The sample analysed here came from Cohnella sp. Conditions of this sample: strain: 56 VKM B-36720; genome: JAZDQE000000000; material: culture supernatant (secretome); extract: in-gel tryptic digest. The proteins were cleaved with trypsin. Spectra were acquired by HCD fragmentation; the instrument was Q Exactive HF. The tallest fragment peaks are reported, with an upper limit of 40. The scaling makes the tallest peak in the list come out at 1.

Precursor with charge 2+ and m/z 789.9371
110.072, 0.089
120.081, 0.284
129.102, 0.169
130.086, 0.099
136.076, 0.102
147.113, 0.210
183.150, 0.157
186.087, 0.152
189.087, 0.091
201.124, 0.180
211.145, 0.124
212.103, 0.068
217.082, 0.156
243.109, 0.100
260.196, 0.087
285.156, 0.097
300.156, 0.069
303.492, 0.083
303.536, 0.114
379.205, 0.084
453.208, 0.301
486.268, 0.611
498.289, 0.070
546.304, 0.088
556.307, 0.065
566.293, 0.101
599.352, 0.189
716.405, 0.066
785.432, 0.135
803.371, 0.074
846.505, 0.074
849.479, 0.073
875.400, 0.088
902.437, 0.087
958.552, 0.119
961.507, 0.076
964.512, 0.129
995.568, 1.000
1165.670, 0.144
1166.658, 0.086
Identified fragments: 147.113 -> y1, 486.268 -> y5, 599.352 -> y6, 785.432 -> y7, 995.568 -> y9, 498.289 -> y9^2, 1165.670 -> y11, 129.102 -> y1-H2O, 130.086 -> y1-NH3, 453.208 -> b5-H2O, 566.293 -> b6-H2O, 201.124 -> a2, 183.150 -> internal LP-CO, 186.087 -> internal GQ, 211.145 -> internal LP, 212.103 -> internal PN, 243.109 -> internal GQG, 285.156 -> internal VGQ
Proposed sequence: EVGQGLPLWLPNGAK
Certainty: 90%
Could also be: n/a
PTMs: none
Elemental formula: C73H115N19O20
Calculated monoisotopic mass: 1577.8566 Da
Mass error: +1.9 ppm
Share of listed intensity explained: 64%
Backbone bonds with an ion: 6 of 14
From protein: Threonine--tRNA ligase (thrS, A0ABT6TCU4)
Location: 261-275
Measured neutral mass: 1577.860 Da
Residues whose order the peaks leave open: E1-Q4, G5-L6, P7-L8, P11-A14